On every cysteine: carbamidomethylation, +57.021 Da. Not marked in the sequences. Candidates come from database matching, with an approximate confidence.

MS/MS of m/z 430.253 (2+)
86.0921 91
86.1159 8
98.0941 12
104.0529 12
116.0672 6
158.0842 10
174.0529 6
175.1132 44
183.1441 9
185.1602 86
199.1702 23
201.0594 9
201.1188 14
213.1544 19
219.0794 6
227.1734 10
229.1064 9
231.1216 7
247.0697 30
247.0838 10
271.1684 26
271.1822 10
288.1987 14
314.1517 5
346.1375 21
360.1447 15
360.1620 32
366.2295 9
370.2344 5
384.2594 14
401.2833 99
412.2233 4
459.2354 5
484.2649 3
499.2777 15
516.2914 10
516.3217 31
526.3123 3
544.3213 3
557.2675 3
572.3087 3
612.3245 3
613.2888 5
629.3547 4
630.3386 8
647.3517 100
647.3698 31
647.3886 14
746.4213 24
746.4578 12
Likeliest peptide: LVMDLIR (confidence 0.99)
Formula: C38H70N10O10S
Calculated monoisotopic mass: 858.4997 Da
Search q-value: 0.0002
Neutral mass: 858.491 Da
Order not shown by the fragments: I6-R7
Peak assignments: y2 (288.1987), y3 (401.2833), y4 (516.3217), y5 (647.3517), y6 (746.4213), b4 (459.2354), b5 (572.3087), y3-NH3 (384.2594), y4-NH3 (499.2777), y5-H2O (629.3547), y5-NH3 (630.3386), immonium M (104.0529)

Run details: The sample is from Bacillus subtilis. Sample conditions: extract: phosphopeptide enrichment. Digestion enzyme: trypsin. Measured on TripleTOF 5600.